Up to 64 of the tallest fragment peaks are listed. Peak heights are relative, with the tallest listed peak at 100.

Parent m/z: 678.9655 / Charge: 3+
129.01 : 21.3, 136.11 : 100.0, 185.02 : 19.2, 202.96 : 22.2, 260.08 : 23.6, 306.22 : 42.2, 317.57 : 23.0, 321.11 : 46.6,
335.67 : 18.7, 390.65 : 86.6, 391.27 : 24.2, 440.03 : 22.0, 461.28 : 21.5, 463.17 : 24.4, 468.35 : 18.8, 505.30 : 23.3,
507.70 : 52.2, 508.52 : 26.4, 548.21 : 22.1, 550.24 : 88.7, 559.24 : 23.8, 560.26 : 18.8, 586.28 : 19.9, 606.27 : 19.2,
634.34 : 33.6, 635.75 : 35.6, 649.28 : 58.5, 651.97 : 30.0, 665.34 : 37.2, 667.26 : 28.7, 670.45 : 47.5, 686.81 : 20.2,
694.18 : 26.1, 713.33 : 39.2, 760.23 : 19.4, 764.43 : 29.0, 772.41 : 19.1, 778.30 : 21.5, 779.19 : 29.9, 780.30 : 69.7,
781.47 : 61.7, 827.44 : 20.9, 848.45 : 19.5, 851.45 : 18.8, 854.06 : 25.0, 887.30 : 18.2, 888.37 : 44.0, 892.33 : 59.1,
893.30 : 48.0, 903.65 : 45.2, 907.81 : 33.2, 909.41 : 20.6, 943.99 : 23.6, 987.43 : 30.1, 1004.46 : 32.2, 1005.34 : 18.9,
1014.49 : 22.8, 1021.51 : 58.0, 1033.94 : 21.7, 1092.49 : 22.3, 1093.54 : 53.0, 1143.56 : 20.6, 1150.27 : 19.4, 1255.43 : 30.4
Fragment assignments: y2 at 306.22; y4 at 550.24; y5 at 649.28; y6 at 778.30; y7 at 892.33; y8 at 1021.51; y9 at 1092.49; y10 at 1255.43; b4 at 440.03; b7 at 780.30; b7++ at 390.65; b9 at 1014.49; b9++ at 507.70; b10 at 1143.56; b12++ at 694.18; y6-H2O at 760.23; b6-H2O at 634.34; b8-H2O++ at 463.17; a2 at 185.02; immonium Y at 136.11
Match: DPARDPQYAENEVDEMR
Estimated confidence: high, 99%
Monoisotopic mass: 2033.8749 Da
Protein match: Cytoplasmic dynein 2 light intermediate chain 1 (DYNC2LI1, Q8TCX1)
Organism: Homo sapiens
Stretches of unproven order: D1-R4, D5-Q7, D14-E15, M16-R17

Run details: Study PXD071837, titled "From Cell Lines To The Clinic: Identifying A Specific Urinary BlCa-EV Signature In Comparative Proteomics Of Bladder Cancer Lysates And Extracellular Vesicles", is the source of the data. Biological source: Homo sapiens. Peptides were generated by digestion with trypsin. Data were collected with HCD fragmentation on Orbitrap Eclipse. MS2 resolution: low (0.5 m/z tolerance).